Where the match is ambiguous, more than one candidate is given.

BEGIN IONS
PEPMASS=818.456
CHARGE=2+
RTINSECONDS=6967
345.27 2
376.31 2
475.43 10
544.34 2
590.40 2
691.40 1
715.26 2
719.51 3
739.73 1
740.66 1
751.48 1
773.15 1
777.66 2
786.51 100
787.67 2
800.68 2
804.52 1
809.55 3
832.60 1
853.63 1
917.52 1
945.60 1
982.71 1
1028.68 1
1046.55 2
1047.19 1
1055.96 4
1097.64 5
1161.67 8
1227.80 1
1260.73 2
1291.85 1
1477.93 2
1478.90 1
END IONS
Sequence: [TMT6plex]-DAQM[Oxidation]LIEDVK[TMT6plex], 99%
Mods: a TMT 6/10/11-plex tag on the N-terminus, oxidation on M4 and a TMT 6/10/11-plex tag on K10; Elemental formula: C65[13C]8H124N14[15N]2O23S; Theoretical neutral mass: 1634.8955 Da; Intensity explained: 80%; Cleavages seen: 7 of 9; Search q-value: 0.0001; Measured neutral mass: 1634.897 Da
Peaks accounted for:
376.31: y1
475.43: y2
590.40: y3
719.51: y4
345.27: b1
544.34: b3
691.40: b4
917.52: b6
1046.55: b7
1161.67: b8
1260.73: b9
786.51: b5-H2O
809.55: precursor-H2O^2
787.67: b5-H2O iso1

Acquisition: Organism of origin: Homo sapiens. Experimental condition: run type: fraction series; strain: Jurkat; material: cells; health: T-cell acute lymphoblastic leukemia cell line; time: 4 hours; tmt channels: vehicle (DMSO) x3, ALV1 1 µM, ALV2 1 µM; fraction: 17. Proteolysis: trypsin. Peptides were fragmented with CID and the spectra were recorded on Orbitrap Fusion Lumos. The fragment scans are low resolution (about ±0.5 m/z).